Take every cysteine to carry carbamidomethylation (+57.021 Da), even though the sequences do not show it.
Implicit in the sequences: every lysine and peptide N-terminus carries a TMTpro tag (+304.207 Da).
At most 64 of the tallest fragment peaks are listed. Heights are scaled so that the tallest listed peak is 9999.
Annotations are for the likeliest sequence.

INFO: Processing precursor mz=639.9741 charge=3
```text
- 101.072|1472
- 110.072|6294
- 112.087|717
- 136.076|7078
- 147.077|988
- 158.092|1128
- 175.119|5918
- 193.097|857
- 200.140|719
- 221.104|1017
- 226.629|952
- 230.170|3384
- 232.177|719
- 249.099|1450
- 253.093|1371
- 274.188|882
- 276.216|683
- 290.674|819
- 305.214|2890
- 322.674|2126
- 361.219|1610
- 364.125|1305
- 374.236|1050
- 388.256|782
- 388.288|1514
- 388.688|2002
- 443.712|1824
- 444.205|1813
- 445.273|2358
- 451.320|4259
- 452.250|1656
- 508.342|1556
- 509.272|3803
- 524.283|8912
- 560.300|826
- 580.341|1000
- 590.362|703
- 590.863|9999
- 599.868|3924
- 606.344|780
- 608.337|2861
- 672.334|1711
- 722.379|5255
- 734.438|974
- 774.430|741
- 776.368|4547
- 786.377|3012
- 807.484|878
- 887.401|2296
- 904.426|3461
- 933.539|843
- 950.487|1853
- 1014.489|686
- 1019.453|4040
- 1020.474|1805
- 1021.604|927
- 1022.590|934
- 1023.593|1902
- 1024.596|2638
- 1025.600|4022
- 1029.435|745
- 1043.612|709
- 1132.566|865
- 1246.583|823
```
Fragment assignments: 175.119: y1 +R; 274.188: y2 +V; 361.219: y3 +S; 524.283: y4 +Y; 776.368: y6 +HD; 388.688: y6^2; 904.426: y7 +Q; 1019.453: y8 +D; 1246.583: y10 +NI; 452.250: b1 +M(+15.99); 509.272: b2 +G; 672.334: b3 +Y; 786.377: b4 +N; 1014.489: b6 +ID; 158.092: y1-NH3; 887.401: y7-NH3; 443.712: y7-H2O^2; 444.205: y7-NH3^2; 445.273: b2-CH4SO; 608.337: b3-CH4SO; 722.379: b4-CH4SO; 950.487: b6-CH4SO; 253.093: internal HD; 101.072: immonium Q; 110.072: immonium H; 112.087: immonium R-NH3; 136.076: immonium Y; 305.214: tag ion
Peptide call: M(+15.99)GYNIDQHDYSVR (99%)
Molecular formula: C76[13C]7H125N21[15N]2O27S | Precursor mass error: -0.4 ppm | Bonds covered: 11 of 12 | Measured neutral mass: 1916.900 Da | Residues whose order the peaks leave open: H8-D9

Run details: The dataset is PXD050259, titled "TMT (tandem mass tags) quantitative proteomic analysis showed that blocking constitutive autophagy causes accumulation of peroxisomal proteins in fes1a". In terms of species, the sample is from Arabidopsis thaliana. Conditions of this sample: material: seedlings; medium: MS solid medium. Proteolysis: trypsin. Spectra were recorded on Q Exactive HF using HCD fragmentation.